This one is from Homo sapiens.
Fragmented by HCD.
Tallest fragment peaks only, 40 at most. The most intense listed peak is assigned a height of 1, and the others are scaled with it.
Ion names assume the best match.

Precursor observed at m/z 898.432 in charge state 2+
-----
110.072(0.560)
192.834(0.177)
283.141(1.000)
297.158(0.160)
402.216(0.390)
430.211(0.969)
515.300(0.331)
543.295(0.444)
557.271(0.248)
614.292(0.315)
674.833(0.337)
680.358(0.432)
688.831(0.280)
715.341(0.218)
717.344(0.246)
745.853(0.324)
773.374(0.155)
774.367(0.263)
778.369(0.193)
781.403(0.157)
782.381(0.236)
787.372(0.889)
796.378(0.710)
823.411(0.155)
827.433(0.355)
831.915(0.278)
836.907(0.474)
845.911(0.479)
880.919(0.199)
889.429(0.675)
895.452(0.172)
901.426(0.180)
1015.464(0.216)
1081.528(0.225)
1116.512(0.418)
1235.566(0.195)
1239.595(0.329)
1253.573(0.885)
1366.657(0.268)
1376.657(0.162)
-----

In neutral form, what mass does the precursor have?
The expression (m/z − 1.00728) × 2 evaluates to 1794.849 Da.

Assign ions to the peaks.
110.072 -> Imm-H | 283.141 -> b3 | 402.216 -> a4 | 430.211 -> b4 | 515.300 -> a5 | 543.295 -> b5 | 557.271 -> y6 | 614.292 -> y7 | 674.833 -> y13-H2O^2+ | 680.358 -> b6 | 688.831 -> b12^2+ | 715.341 -> y8 | 717.344 -> b13^2+ | 745.853 -> b14^2+ | 781.403 -> b7 | 787.372 -> b15-H2O^2+ | 796.378 -> b15^2+ | 836.907 -> b16-H2O^2+ | 845.911 -> b16^2+ | 889.429 -> precursor-H2O^2+ | 895.452 -> b8 | 901.426 -> y9 | 1015.464 -> y10 | 1081.528 -> b9 | 1116.512 -> y11 | 1235.566 -> y12-H2O | 1239.595 -> b11 | 1253.573 -> y12 | 1366.657 -> y13 | 1376.657 -> b12

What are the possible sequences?
PGQFIHTNWTGHGGTVS (0.99)

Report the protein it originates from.
6-phosphogluconate dehydrogenase, decarboxylating (PGD, P52209), residues 461 to 477.

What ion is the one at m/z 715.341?
mz=715.341; ion=y8; description=the last 8 residues (TGHGGTVS), charge 1+